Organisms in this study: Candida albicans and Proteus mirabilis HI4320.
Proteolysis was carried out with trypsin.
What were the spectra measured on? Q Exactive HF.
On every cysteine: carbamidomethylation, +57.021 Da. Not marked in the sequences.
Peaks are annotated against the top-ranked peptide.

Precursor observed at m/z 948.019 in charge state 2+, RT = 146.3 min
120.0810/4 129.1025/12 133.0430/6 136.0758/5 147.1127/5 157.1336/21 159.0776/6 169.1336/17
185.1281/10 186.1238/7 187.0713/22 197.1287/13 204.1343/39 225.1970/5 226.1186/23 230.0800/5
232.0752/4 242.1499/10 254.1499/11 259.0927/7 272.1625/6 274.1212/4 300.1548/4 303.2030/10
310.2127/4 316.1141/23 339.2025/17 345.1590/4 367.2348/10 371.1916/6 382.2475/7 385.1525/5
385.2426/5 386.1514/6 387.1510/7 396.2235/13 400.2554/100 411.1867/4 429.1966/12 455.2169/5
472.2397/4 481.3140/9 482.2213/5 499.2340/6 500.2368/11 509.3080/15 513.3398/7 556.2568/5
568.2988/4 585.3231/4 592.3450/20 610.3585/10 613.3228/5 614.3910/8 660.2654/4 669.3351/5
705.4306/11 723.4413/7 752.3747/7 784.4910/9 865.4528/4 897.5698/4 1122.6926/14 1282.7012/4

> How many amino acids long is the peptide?
The peptide has 18 residues.

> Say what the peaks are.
[(147.1127, "y1"), (204.1343, "y2"), (303.2030, "y3"), (400.2554, "y4"), (513.3398, "y5"), (614.3910, "y6"), (784.4910, "y8"), (897.5698, "y9"), (1122.6926, "y11"), (1282.7012, "y12"), (185.1281, "b2"), (242.1499, "b3"), (371.1916, "b4"), (500.2368, "b5"), (613.3228, "b6"), (129.1025, "y1-H2O"), (186.1238, "y2-H2O"), (382.2475, "y4-H2O"), (482.2213, "b5-H2O"), (157.1336, "a2"), (472.2397, "a5"), (585.3231, "a6"), (159.0776, "internal GE-CO"), (169.1336, "internal PV-CO"), (187.0713, "internal GE"), (197.1287, "internal PV"), (226.1186, "internal PQ"), (254.1499, "internal PVG"), (259.0927, "internal EE"), (272.1625, "internal GIT"), (274.1212, "internal LC"), (300.1548, "internal IGE"), (310.2127, "internal IPV"), (316.1141, "internal GEE"), (339.2025, "internal PQL"), (367.2348, "internal IPVG"), (385.2426, "internal LGIT"), (386.1514, "internal CPQ"), (396.2235, "internal PQLG"), (429.1966, "internal IGEE"), (499.2340, "internal LCPQ"), (509.3080, "internal PQLGI"), (610.3585, "internal PQLGIT"), (133.0430, "immonium C(cam)")]

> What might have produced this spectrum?
AIGEELCPQLGITIPVGK, probability 99%

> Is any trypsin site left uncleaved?
Missed cleavages: none.

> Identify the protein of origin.
Phosphoribosylformylglycinamidine synthase (purL, B4EZW3, Proteus mirabilis), residues 758 to 775.

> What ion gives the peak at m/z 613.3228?
The peak at m/z 613.3228 is assigned to b6, which represents the first 6 residues (AIGEEL), charge 1+.

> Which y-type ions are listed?
y1, y2, y3, y4, y5, y6, y8, y9, y11 and y12.